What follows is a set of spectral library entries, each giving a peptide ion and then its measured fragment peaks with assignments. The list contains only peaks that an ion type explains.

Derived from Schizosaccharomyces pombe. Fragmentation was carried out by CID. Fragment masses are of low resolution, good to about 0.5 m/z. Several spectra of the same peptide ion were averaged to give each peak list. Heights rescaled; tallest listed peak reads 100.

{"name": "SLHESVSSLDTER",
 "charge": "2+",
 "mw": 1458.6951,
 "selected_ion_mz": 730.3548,
 "productMz": [405.4, 467.2, 520.2, 554.2, 630.5, 633.5, 635.2, 636.1, 653.3, 807.3, 827.4, 906.6, 907.6, 922.5, 993.5, 994.5, 1055.3, 1104.6, 1122.5, 1123.7],
 "intensity": [18, 8, 18, 13, 100, 11, 20, 5, 10, 48, 7, 20, 6, 8, 48, 14, 7, 6, 29, 17],
 "label": ["y3", "b4", "y4", "b5", "y11(2+)", "y5", "b6-18", "b6-18 iso1", "b6", "y7", "b8", "y8", "y8 iso1", "b9-18", "y9", "y9 iso1", "b10", "y10-18", "y10", "y10 iso1"]}
Probability correct: 99%

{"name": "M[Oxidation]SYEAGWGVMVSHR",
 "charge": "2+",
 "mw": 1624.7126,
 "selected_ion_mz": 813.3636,
 "productMz": [312.1, 398.2, 399.2, 400.3, 498.2, 499.4, 527.1, 629.4, 630.3, 728.4, 729.5, 767.3, 785.4, 786.4, 841.4, 971.5, 972.5, 979.4, 980.4, 1028.5, 1029.5, 1099.5, 1100.6, 1128.4, 1228.6, 1229.6, 1391.6],
 "intensity": [5, 11, 38, 7, 22, 5, 7, 57, 12, 18, 7, 9, 100, 36, 5, 33, 15, 9, 4, 72, 32, 51, 23, 5, 23, 15, 6],
 "label": ["y2", "b3", "y3", "y3 iso1", "y4", "y4 iso1", "b4", "y5", "y5 iso1", "y6", "y6 iso1", "y7-18", "y7", "y7 iso1", "b7", "y8", "y8 iso1", "b9-18", "b9-18 iso1", "y9", "y9 iso1", "y10", "y10 iso1", "b10", "y11", "y11 iso1", "y12"]}
Probability correct: 99%